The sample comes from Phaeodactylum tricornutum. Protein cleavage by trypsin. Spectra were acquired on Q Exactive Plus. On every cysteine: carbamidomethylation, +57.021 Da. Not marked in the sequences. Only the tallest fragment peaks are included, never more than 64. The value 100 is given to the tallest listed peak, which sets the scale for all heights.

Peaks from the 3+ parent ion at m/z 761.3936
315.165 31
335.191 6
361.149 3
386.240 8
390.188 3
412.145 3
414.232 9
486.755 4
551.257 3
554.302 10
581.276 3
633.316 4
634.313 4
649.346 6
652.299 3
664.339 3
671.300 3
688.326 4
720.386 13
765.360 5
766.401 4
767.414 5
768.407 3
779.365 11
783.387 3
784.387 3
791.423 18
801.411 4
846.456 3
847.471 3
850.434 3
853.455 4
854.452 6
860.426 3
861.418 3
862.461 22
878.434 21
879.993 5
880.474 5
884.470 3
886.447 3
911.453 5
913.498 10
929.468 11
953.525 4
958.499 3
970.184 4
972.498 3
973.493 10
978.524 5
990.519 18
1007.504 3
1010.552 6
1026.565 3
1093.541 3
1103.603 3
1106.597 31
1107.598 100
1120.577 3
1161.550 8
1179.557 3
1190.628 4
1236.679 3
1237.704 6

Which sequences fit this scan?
{"AGGNSTSLLQYSIQAAANTVTSK": "99%"}

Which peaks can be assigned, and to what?
335.19 y3, 486.76 y10-H2O++, 649.35 y6, 671.30 b8-NH3, 688.33 b8, 720.39 y7, 783.39 b9-H2O, 784.39 b9-NH3, 791.42 y8, 801.41 b9, 854.45 y16++, 862.46 y9, 911.45 b10-H2O, 929.47 b10, 972.50 y10-H2O, 973.49 y10-NH3, 990.52 y10, 1103.60 y11, 1161.55 b12-H2O, 1179.56 b12, 1190.63 y12
Apparently also in the isolation window: SLNVPGVSPFLFSR (2+, m/z 760.42): 315.17 b3, 414.23 b4, 853.46 y7, 1106.60 y10